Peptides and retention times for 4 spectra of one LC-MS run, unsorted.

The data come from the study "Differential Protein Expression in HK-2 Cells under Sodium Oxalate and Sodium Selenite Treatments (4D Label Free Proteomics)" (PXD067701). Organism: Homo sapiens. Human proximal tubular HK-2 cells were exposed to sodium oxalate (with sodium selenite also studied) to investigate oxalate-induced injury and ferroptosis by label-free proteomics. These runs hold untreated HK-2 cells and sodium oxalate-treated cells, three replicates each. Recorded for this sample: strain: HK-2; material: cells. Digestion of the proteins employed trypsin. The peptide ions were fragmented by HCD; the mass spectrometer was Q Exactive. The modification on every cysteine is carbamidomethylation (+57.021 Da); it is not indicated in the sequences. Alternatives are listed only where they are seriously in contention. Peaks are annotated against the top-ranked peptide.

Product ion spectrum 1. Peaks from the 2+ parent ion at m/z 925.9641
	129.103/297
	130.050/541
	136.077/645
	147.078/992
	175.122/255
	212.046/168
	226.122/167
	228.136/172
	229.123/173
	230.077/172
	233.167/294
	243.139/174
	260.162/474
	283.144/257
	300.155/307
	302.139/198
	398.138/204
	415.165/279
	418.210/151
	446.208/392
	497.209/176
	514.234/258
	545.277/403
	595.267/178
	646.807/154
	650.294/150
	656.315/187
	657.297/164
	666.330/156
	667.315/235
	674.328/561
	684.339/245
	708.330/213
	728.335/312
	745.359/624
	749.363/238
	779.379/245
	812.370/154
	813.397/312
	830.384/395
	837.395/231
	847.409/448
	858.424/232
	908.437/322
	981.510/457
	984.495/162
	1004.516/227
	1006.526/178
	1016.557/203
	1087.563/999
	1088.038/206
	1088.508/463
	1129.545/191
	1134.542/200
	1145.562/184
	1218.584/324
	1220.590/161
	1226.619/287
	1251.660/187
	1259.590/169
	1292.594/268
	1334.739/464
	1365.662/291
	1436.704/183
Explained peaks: {"147.078": "y1 +Q", "260.162": "y2 +I", "1004.516": "y9", "230.077": "b2 +DN", "415.165": "b4 +GQ", "514.234": "b5 +V", "684.339": "b7 +GL", "847.409": "b8 +Y", "1129.545": "b11 +PAN", "1292.594": "b12 +Y", "130.050": "y1-NH3", "243.139": "y2-NH3", "398.138": "b4-NH3", "497.209": "b5-NH3", "666.330": "b7-H2O", "667.315": "b7-NH3", "830.384": "b8-NH3", "283.144": "int(PAN)", "446.208": "int(YPAN)", "545.277": "int(PANYV)", "136.077": "Y immonium"}
Rank 1: DNGQVGLYPANYVEAIQ - 99%
Retention time: 103.0 min

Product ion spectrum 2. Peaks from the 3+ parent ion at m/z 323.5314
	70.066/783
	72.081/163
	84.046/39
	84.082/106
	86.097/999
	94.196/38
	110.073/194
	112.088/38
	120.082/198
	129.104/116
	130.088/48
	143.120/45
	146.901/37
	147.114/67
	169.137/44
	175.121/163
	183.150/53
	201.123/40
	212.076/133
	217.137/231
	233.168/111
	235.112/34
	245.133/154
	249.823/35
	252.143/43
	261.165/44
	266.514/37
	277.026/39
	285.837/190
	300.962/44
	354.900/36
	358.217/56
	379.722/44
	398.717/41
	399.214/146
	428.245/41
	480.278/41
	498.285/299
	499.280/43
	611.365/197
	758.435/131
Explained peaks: {"175.121": "y1 +R", "399.214": "y3 +SH", "498.285": "y4 +V", "611.365": "y5 +I", "758.435": "y6 +F", "379.722": "y6 2+", "428.245": "y7 2+ +P", "285.837": "y7 3+", "358.217": "b3 +LPF", "480.278": "y4-H2O", "183.150": "a2", "217.137": "int(PF-CO)", "245.133": "int(PF)", "70.066": "P immonium", "72.081": "V immonium", "86.097": "L/I immonium", "110.073": "H immonium", "112.088": "R-NH3 immonium", "120.082": "F immonium"}
Rank 1: LPFIVSHR - 99%
Retention time: 30.2 min

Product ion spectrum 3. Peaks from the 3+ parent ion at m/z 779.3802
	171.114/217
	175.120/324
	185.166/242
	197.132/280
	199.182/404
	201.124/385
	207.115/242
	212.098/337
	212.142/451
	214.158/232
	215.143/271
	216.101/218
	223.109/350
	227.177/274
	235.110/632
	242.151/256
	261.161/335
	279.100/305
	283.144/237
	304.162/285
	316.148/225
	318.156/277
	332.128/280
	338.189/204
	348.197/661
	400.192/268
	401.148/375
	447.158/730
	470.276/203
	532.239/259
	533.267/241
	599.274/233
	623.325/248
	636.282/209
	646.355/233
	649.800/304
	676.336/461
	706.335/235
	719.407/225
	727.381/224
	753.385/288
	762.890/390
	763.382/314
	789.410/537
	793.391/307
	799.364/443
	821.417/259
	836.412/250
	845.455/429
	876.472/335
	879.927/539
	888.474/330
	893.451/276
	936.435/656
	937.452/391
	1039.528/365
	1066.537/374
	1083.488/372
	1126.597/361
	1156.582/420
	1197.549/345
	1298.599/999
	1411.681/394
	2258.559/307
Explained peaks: {"799.364": "y6", "400.192": "y6 2+", "936.435": "y7 +H", "1083.488": "y8 +F", "1197.549": "y9 +N", "599.274": "y9 2+", "1298.599": "y10 +T", "649.800": "y10 2+", "1411.681": "y11 +I", "706.335": "y11 2+", "762.890": "y12 2+ +L", "836.412": "y13 2+ +F", "879.927": "y14 2+ +S", "1066.537": "y17-H2O 2+", "332.128": "b3-H2O", "447.158": "b4-H2O", "348.197": "int(ISF)"}
Rank 1: EGYDISFLITNFHTEQMYK - 99%
Retention time: 122.6 min

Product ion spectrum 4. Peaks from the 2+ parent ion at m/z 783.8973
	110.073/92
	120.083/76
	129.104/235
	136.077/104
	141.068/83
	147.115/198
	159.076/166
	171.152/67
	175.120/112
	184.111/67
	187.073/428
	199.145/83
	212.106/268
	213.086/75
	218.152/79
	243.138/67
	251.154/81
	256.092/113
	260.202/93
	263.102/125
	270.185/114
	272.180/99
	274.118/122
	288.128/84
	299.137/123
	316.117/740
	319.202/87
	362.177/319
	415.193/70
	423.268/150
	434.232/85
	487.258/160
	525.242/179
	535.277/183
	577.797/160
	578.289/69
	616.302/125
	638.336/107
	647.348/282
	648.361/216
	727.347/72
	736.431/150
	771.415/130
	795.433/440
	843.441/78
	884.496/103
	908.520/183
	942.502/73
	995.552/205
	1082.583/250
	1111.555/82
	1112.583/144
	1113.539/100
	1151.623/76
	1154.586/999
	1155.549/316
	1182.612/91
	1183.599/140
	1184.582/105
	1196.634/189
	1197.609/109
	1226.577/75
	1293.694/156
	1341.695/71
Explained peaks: {"147.115": "y1 +K", "218.152": "y2 +A", "319.202": "y3 +T", "434.232": "y4 +D", "535.277": "y5 +T", "648.361": "y6 +L", "795.433": "y7 +F", "908.520": "y8 +I", "995.552": "y9 +S", "1082.583": "y10 +S", "1196.634": "y11 +N", "1293.694": "y12 +P", "647.348": "y12 2+", "159.076": "b2 +AS", "129.104": "y1-H2O", "638.336": "y12-H2O 2+", "141.068": "b2-H2O", "256.092": "b3-H2O", "299.137": "int(PNS)", "120.083": "F immonium"}
Rank 1: ASDPNSSIFLTDTAK - 99%
Retention time: 38.9 min